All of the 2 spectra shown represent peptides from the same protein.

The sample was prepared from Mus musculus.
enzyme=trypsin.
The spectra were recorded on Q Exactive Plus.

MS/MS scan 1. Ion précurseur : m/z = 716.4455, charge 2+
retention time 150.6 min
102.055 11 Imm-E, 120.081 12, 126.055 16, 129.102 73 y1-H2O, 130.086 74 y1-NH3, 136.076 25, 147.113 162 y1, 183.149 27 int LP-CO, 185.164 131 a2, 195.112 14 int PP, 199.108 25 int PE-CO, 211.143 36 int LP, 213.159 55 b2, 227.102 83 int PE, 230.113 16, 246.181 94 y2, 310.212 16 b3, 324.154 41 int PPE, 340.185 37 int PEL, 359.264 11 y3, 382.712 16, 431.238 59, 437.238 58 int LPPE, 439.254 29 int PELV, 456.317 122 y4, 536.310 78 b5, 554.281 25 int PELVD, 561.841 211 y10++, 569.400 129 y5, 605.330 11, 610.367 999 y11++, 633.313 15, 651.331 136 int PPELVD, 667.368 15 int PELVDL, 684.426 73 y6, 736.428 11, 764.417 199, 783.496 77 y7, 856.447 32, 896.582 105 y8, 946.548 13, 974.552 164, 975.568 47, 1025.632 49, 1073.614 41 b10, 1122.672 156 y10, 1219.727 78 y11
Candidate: VLPPELVDLPLVK, 99%

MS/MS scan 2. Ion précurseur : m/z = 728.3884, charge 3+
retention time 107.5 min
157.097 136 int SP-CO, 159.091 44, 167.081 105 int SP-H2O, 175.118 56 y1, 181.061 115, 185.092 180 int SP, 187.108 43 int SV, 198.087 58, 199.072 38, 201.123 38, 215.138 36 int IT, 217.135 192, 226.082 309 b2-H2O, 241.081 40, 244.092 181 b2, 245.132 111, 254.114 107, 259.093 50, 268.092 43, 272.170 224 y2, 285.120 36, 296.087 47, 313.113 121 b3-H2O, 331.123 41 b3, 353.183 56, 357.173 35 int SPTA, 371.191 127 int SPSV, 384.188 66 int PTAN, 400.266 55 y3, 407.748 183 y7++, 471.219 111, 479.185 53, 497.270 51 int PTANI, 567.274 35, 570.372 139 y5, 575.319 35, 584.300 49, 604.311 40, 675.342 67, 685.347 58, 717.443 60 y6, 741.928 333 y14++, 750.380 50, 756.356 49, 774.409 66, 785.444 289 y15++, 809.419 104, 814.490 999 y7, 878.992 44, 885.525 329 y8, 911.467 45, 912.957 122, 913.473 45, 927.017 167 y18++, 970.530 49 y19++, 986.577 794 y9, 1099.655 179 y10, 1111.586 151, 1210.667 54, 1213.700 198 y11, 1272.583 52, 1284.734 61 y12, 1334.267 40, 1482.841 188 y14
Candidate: ENSPSVSPTANITAPFGLKPR, 99%

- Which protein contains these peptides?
  Leucine-rich repeat and calponin homology domain-containing protein 1 (Lrch1, P62046).

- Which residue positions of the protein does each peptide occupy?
  VLPPELVDLPLVK (215-227), ENSPSVSPTANITAPFGLKPR (516-536).

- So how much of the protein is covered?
  The covered part amounts to 34 of 709 residues (5%).